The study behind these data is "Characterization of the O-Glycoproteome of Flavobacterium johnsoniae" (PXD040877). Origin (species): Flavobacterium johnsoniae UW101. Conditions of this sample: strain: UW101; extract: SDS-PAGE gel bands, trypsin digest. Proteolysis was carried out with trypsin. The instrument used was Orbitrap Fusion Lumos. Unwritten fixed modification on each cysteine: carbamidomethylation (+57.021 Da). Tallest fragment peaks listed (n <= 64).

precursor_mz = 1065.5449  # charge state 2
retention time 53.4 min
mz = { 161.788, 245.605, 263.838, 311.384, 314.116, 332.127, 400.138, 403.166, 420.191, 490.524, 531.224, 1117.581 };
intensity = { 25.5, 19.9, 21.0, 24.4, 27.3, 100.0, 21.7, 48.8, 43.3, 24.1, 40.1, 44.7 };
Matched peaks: 1117.581 -> y12; 332.127 -> b3; 403.166 -> b4; 531.224 -> b5; 314.116 -> b3-H2O
Suggested sequence: [Delta:H(2)C(2)]-M[Oxidation]SAAQLQQIGGAVLDAATTNK
Certainty: 40%
Neutral mass: 2129.075 Da